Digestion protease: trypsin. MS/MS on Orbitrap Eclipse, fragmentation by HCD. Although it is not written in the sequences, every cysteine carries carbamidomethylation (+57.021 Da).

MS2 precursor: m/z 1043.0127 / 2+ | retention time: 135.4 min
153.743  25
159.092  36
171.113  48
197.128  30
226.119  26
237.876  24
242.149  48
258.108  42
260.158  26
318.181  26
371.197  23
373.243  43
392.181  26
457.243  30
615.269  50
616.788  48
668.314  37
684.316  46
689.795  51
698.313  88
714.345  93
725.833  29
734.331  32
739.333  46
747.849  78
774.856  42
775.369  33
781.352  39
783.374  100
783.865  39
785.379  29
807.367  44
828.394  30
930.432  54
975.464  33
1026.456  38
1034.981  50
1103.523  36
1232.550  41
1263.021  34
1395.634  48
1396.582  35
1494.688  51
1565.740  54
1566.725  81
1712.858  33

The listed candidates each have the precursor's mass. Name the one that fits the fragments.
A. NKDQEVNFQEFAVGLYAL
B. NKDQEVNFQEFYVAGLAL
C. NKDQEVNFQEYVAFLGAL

C fits best. Matched ions (b and y): 9 for A, 8 for B and 15 for C.

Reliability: very high, 99%
Explained peaks:
m/z 783.374: b13^2
m/z 714.345: b6
m/z 698.313: b11^2
m/z 747.849: b12^2
m/z 1565.740: b13
m/z 689.795: b11-NH3^2
m/z 1494.688: b12
m/z 615.269: b5
m/z 171.113: internal VA
m/z 1395.634: b11
m/z 616.788: b10^2
m/z 242.149: y3-H2O
m/z 739.333: b12-NH3^2
m/z 373.243: y4
m/z 774.856: b13-NH3^2
m/z 258.108: internal QE
m/z 1232.550: b10
m/z 1103.523: b9
m/z 975.464: b8
m/z 828.394: b7
m/z 318.181: internal VAF
m/z 226.119: b2-NH3
m/z 392.181: internal EYV
m/z 260.158: y3